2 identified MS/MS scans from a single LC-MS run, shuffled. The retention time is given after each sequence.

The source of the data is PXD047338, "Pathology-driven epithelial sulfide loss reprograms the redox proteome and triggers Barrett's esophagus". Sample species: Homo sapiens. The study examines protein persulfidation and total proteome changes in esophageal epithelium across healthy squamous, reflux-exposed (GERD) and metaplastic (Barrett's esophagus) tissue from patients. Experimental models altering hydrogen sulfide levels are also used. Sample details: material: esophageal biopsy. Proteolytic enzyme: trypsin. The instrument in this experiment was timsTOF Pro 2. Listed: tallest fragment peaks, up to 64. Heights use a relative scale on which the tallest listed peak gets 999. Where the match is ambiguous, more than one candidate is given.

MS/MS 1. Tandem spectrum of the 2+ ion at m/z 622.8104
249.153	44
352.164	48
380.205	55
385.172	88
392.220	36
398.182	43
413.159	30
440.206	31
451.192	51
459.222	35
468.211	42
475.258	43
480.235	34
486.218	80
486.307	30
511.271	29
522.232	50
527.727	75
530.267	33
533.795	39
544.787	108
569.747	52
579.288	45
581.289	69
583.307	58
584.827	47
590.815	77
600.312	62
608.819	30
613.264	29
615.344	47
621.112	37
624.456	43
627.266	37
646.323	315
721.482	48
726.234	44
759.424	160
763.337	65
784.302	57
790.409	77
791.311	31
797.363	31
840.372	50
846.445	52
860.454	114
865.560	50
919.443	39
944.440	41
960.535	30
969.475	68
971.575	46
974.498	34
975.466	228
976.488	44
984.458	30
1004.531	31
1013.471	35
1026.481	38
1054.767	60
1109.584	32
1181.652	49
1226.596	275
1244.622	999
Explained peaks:
y4: 475.26
y6 +GN: 646.32
y7 +L: 759.42
y7²⁺: 380.21
y8 +T: 860.45
y9 +D: 975.47
y10²⁺ +L: 544.79
b3 +[+27.9949]-QLD: 385.17
b4 +T: 486.22
b9: 1013.47
b4-H2O: 468.21
b5-H2O: 581.29
prec: 1244.62
Plausible peptides: {"[+27.9949]-QLDTLGNDKGR": "90%"}
RT (min): 33.7

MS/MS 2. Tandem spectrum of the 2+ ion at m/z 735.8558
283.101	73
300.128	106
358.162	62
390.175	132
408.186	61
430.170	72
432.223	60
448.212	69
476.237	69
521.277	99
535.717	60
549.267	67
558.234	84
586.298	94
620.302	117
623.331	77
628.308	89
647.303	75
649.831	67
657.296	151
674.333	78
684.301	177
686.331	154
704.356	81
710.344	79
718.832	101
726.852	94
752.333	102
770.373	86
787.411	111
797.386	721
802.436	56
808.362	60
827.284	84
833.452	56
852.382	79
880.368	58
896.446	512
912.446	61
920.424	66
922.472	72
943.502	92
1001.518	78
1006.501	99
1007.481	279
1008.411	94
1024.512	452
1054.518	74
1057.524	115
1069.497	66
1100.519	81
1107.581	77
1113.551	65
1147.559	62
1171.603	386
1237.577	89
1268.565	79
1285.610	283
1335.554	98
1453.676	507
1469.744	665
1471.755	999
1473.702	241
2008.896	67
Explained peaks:
y3 +M[+15.9949]NK: 408.19
y4 +I: 521.28
y5 +M[+31.9898]: 684.30
y6 +L: 797.39
y7 +V: 896.45
y8 +Q: 1024.51
y9 +F: 1171.60
y9²⁺: 586.30
y10 +N: 1285.61
b3 +GQN: 300.13
b6 +FQV: 674.33
b7 +L: 787.41
y5-CH4SO: 620.30
y8-NH3: 1007.48
y9-CH4SO: 1107.58
b3-NH3: 283.10
b4-NH3: 430.17
b5-NH3: 558.23
b6-NH3: 657.30
b7-NH3: 770.37
prec-H2O²⁺: 726.85
QNF internal: 390.18
Plausible peptides: {"GQNFQVLM[+31.9898]IM[+15.9949]NK": "90%"}
RT (min): 66.9